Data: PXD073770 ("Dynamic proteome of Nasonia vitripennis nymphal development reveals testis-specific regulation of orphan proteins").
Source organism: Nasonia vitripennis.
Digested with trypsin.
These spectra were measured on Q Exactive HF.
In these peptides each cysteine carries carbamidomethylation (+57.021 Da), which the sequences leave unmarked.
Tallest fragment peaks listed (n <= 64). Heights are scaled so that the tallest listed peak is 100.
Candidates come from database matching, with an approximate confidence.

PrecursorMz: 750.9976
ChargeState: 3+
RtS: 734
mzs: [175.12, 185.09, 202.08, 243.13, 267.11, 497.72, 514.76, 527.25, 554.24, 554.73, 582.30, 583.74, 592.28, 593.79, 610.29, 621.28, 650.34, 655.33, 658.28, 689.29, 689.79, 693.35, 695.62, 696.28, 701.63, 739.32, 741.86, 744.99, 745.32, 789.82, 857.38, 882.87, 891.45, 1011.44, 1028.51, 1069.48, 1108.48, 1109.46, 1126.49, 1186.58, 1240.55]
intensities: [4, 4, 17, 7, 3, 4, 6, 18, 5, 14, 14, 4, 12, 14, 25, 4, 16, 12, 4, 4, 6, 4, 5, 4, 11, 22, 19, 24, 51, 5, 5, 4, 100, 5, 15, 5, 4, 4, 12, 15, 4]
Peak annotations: 243.13 [y2-H2O] | 527.25 [y4] | 554.24 [b9-H2O^2+] | 554.73 [b9-NH3^2+] | 655.33 [y5] | 689.29 [y12^2+] | 689.79 [y12^2+ iso1] | 744.99 [p-H2O^3+] | 745.32 [b6] | 789.82 [b14-H2O^2+] | 857.38 [y7] | 882.87 [y15^2+] | 1011.44 [b8] | 1069.48 [y9] | 1108.48 [y10-H2O] | 1109.46 [y10-NH3] | 1126.49 [y10] | 1240.55 [y11]
Match: QTEKEEEHNGPDSDKHEEL - 99%
Modifications: none; Molecular formula: C91H139N27O40; Calculated mass: 2249.9673 Da; Error: +1.6 ppm; Intensity explained: 37%; Bonds covered: 9 of 18; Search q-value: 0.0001; Observed mass: 2249.971 Da